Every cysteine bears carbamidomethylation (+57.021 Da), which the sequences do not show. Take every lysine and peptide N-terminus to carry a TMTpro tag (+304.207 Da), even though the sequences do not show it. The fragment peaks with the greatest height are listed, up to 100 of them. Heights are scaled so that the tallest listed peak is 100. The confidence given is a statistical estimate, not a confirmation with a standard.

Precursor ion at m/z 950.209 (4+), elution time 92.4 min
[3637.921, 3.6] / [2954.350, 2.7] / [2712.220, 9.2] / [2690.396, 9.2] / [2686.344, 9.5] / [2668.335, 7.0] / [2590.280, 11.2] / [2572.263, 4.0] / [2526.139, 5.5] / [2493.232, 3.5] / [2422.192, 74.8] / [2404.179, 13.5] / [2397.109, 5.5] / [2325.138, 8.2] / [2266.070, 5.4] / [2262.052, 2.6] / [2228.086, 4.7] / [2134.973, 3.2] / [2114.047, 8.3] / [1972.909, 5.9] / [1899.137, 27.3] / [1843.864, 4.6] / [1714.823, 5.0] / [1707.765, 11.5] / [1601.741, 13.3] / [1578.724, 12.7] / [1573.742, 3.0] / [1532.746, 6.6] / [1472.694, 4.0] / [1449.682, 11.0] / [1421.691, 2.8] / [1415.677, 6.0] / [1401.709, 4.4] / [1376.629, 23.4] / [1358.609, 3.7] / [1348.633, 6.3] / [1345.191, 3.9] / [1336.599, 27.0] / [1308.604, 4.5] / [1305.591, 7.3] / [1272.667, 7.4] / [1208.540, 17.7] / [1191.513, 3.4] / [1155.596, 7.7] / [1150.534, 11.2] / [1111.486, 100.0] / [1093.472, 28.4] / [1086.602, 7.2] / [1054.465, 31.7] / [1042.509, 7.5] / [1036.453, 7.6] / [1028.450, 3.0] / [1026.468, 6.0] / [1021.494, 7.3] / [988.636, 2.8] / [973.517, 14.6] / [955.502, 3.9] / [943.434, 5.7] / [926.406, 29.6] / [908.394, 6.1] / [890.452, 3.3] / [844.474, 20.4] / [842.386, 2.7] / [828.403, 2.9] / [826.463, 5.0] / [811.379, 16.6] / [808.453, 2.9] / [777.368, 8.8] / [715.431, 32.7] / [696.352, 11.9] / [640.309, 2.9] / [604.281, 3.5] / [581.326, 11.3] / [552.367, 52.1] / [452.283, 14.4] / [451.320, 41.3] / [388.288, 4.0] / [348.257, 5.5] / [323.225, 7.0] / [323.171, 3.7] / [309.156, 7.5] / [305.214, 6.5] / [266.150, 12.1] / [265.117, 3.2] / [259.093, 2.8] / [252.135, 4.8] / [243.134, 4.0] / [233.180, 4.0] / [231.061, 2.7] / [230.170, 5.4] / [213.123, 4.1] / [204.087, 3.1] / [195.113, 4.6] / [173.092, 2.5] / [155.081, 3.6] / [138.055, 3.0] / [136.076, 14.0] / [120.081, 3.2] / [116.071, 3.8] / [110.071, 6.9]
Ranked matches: {"FEDDDQGPPAPPNPFSHLMEGELEEYTK": "99%"}
Modified residues: only the fixed ones
Calculated monoisotopic mass: 3796.8064 Da
Explained intensity: 73%
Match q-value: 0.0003
From protein: Gamma-adducin (Add3, Q62847)
Position in protein: 540-567
Measured neutral mass: 3796.807 Da
Interpreted peaks: 451.320 y1, 552.367 y2, 715.431 y3, 844.474 y4, 973.517 y5, 1086.602 y6, 1272.667 y8, 1401.709 y9, 1532.746 y10, 2114.047 y15, 2228.086 y16, 2325.138 y17, 2422.192 y18, 2493.232 y19, 2590.280 y20, 452.283 b1, 581.326 b2, 696.352 b3, 811.379 b4, 926.406 b5, 1054.465 b6, 1111.486 b7, 1208.540 b8, 1305.591 b9, 1376.629 b10, 2266.070 b18, 2397.109 b19, 2526.139 b20, 2712.220 b22, 2954.350 b24, 826.463 y4-H2O, 955.502 y5-H2O, 2404.179 y18-H2O, 2572.263 y20-H2O, 908.394 b5-H2O, 1036.453 b6-H2O, 1093.472 b7-H2O, 1191.513 b8-NH3, 1358.609 b10-H2O, 2134.973 b17-H2O, 1026.468 a6, 1348.633 a10, 155.081 int GP, 195.113 int PP, 231.061 int DD, 243.134 int EL, 252.135 int GPP, 259.093 int EE, 265.117 int YT, 266.150 int PPA, 309.156 int PPN, 323.171 int GPPA, 640.309 int PPNPFS, 110.071 imm. H, 120.081 imm. F, 136.076 imm. Y, 305.214 cleaved tag

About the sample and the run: The sample is from Rattus norvegicus. Conditions of this sample: material: hippocampus; time: aged (70 weeks old at start); tmt mix: ethanol gavage and water gavage rats; fraction: 18. Proteolysis was carried out with trypsin. The spectra were recorded on Q Exactive HF.